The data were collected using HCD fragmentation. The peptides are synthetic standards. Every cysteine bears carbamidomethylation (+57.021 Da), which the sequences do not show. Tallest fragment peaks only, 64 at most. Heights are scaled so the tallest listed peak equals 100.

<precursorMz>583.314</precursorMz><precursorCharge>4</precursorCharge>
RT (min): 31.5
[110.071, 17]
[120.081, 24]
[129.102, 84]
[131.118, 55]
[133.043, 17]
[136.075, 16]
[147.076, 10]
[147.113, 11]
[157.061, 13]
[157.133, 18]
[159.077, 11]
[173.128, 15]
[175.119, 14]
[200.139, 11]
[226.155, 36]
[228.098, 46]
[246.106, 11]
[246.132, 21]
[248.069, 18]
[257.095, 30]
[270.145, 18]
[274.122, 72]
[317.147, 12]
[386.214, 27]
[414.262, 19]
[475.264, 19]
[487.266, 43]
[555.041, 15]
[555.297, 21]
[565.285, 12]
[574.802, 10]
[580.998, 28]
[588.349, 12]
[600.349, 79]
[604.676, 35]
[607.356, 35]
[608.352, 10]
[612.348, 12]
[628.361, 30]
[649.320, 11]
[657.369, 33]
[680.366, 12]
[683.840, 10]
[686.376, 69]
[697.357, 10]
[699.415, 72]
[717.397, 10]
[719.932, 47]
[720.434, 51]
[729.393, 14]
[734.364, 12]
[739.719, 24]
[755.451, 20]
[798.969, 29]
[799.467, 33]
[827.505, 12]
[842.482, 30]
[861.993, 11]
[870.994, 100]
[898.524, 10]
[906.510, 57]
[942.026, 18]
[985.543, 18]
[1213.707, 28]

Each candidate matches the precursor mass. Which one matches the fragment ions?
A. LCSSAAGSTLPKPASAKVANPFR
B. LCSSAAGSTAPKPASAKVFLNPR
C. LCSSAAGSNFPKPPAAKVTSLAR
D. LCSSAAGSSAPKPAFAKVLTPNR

D, LCSSAAGSSAPKPAFAKVLTPNR.

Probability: 99%
What each peak is:
  175.119 y1
  386.214 y3
  487.266 y4
  600.349 y5
  699.415 y6
  827.505 y7
  414.262 y7++
  1213.707 y11
  607.356 y11++
  719.932 y13++
  755.451 y14++
  798.969 y15++
  842.482 y16++
  870.994 y17++
  580.998 y17+++
  906.510 y18++
  604.676 y18+++
  942.026 y19++
  628.361 y19+++
  985.543 y20++
  657.369 y20+++
  686.376 y21+++
  739.719 y22+++
  555.041 y22++++
  274.122 b2
  861.993 y17-H2O++
  159.077 internal-SA
  200.139 internal-AK
  226.155 internal-PK
  248.069 internal-CS
  317.147 internal-SSAA
  612.348 internal-PKPAFA
  120.081 imm F
  133.043 imm C(cam)
  555.297 y22++++ isotope
  720.434 y13++ isotope
  799.467 y15++ isotope